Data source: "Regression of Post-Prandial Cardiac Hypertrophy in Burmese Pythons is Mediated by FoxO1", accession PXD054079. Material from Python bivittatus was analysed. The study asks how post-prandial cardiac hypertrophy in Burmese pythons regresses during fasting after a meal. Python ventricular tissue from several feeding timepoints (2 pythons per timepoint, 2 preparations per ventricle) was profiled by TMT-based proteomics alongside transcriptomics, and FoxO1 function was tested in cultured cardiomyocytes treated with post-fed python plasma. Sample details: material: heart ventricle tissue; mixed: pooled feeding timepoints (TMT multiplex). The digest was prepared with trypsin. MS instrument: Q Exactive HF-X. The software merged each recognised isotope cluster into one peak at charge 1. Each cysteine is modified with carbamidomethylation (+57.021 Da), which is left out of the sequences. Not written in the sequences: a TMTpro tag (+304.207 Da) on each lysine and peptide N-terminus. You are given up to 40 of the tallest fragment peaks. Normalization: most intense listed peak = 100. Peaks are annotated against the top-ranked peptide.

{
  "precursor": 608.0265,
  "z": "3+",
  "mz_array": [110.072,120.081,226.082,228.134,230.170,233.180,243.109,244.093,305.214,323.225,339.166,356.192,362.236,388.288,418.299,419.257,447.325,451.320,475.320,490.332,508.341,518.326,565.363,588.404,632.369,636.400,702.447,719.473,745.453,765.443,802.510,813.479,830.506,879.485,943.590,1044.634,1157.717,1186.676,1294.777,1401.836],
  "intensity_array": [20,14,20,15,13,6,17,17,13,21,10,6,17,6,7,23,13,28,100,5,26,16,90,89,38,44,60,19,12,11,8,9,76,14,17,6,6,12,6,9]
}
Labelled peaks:
226.082 int NE-H2O
228.134 int LN
243.109 int NQ
244.093 int NE
305.214 tag ion
356.192 int LNQ
362.236 b1
447.325 a2
451.320 y1
475.320 b2
490.332 y2-H2O
508.341 y2
565.363 y3
588.404 b3
636.400 y4
702.447 b4
765.443 y5
802.510 a5
813.479 b5-NH3
830.506 b5
879.485 y6
943.590 b6
1186.676 b8
Peptide call: GILNQLNEAGGK (0.99)
Modified residues: only the fixed ones
Error: -1.6 ppm
Explained intensity: 75%
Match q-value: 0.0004
Protein match: Dystrophin-like (LOC103067867, A0A9F2R3D7)
Location: 287-298
Stretches of unproven order: none